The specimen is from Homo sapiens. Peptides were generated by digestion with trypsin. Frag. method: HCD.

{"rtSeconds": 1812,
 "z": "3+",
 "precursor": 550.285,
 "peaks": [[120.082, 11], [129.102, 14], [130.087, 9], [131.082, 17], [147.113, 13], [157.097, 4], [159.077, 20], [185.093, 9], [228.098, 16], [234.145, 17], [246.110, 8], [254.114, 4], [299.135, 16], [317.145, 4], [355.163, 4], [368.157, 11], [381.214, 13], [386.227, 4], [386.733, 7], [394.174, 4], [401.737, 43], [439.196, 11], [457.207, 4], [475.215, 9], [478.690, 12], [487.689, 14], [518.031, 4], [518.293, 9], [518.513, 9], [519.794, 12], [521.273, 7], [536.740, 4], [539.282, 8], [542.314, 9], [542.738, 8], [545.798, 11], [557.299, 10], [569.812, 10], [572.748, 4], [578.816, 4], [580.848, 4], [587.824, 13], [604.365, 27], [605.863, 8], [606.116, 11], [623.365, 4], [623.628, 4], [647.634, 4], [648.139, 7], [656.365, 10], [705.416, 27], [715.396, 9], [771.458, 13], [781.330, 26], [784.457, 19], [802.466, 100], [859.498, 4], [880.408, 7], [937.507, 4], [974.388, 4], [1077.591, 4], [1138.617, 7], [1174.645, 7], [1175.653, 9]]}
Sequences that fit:
1. ASSASAPSSTPTGTTVVK (0.99)
Chemical formula: C68H117N19O28 | Theoretical neutral mass: 1647.8315 Da | Matched intensity: 54% | Bond coverage: 9 of 17 | Precursor neutral mass: 1647.833 Da | Order not shown by the fragments: A1-S2, S5-A6, S8-T10, G13-V17
Fragment ions:
* 129.102 = y1-H2O
* 130.087 = y1-NH3
* 131.082 = a2
* 147.113 = y1
* 157.097 = internal PS-CO
* 159.077 = b2
* 185.093 = internal PS
* 228.098 = b3-H2O
* 246.110 = b3
* 299.135 = b4-H2O
* 317.145 = b4
* 401.737 = y8 2+
* 457.207 = b6-H2O
* 475.215 = b6
* 578.816 = y12-H2O 2+
* 587.824 = y12 2+
* 604.365 = y6
* 705.416 = y7
* 784.457 = y8-H2O
* 802.466 = y8
* 1077.591 = y11
* 1174.645 = y12
* 1175.653 = y12 iso1